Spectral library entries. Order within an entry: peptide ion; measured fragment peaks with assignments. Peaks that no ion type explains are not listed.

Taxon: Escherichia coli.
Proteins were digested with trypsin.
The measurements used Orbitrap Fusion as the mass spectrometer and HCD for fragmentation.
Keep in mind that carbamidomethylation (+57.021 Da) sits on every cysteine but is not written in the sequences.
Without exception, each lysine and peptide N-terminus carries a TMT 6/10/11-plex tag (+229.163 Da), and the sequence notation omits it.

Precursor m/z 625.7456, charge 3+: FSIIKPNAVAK
376.281 67 y1 / 377.244 29 b1 / 447.318 52 y2
464.276 24 b2 / 524.357 81 b5++ / 546.384 22 y3
577.360 34 b3 / 600.399 27 y4-NH3 / 620.068 28 p-NH3+++
649.935 34 y8++ / 665.424 51 b8++ / 690.444 33 b4
714.958 37 b9++ / 749.992 33 y10++ / 828.518 100 y6
1047.713 28 b5
ID confidence: very high, 99%

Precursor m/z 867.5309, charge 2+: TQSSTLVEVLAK
331.224 32 b1 / 376.282 100 y1 / 447.319 62 y2
459.283 34 b2 / 546.314 15 b3 / 560.403 56 y3
633.343 26 b4 / 659.471 25 y4 / 706.402 12 a5
716.380 13 b5-H2O / 734.393 39 b5 / 788.513 42 y5
819.485 14 a6 / 847.478 86 b6 / 858.524 53 p-H2O++
887.582 43 y6 / 946.546 78 b7 / 1000.665 14 y7
1075.589 87 b8 / 1174.657 56 b9 / 1275.782 27 y10
1287.743 26 b10 / 1358.770 20 b11 / 1403.844 17 y11
ID confidence: very high, 99%